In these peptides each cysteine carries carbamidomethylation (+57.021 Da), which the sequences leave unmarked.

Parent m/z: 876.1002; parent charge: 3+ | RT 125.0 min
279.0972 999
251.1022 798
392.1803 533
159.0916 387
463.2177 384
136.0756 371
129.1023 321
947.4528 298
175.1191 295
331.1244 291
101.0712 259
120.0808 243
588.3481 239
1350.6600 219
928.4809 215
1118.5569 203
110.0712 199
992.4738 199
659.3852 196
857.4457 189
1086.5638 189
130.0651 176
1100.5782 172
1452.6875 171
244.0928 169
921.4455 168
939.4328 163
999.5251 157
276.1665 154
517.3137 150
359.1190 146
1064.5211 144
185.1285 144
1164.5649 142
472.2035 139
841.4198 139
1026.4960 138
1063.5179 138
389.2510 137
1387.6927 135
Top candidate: DYIALNEDLKTWTAADM[+15.9949]AAQITR
Match confidence: fair
Could also be: DYLALNEDLKTWTAADM[+15.9949]AAQITR, speculative
Observed mass: 2625.279 Da
Marked peaks for the first candidate:
  101.0712 Q immonium
  136.0756 Y immonium
  159.0916 W immonium
  175.1191 y1
  185.1285 internal IA
  244.0928 internal NE
  251.1022 a2
  276.1665 y2
  279.0972 b2
  359.1190 internal NED
  389.2510 y3
  392.1803 b3
  463.2177 b4
  472.2035 internal LNED
  517.3137 y4
  588.3481 y5
  659.3852 y6
  857.4457 y8-CH4SO
  921.4455 y8
  928.4809 y9-CH4SO
  992.4738 y9
  999.5251 y10-CH4SO
  1063.5179 y10
  1064.5211 y10 13C
  1164.5649 y11
  1350.6600 y12
  1387.6927 y13-CH4SO

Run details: Sample organism: Mus musculus. Membrane preparations extracted with 100 mM Na2CO3 pH 11, pellets solubilized in ComplexioLyte91, short SDS-PAGE, in-gel tryptic digestion; nanoLC C18 reversed-phase, LTQ Orbitrap XL (also Q Exactive HF-X), label-free quantification. Sample details: genotype: wild type; material: lung; extract: integral membrane fraction (carbonate-extracted); time: adult. Protein cleavage by trypsin.